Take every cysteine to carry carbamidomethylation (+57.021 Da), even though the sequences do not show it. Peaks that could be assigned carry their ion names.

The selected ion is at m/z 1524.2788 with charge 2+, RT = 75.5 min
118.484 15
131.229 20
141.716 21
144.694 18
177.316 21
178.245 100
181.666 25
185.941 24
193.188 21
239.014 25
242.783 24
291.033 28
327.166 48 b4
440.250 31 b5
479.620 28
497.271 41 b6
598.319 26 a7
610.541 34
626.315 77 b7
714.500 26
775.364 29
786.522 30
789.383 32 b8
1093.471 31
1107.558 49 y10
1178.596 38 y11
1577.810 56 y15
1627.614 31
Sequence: (+26)-VSGGLGEYATPADILAQSLAACALTTIAMR (possible)
Measured neutral mass: 3046.543 Da

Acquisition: Material from Prevotella intermedia ATCC 25611 = DSM 20706 was analysed. Sample details: strain: ATCC 25611; medium: brain-heart infusion and tryptic soy broth with hemin, vitamin K and cysteine; time: 24 h growth. Digestion protease: trypsin. The peptides were measured on Orbitrap Fusion Lumos.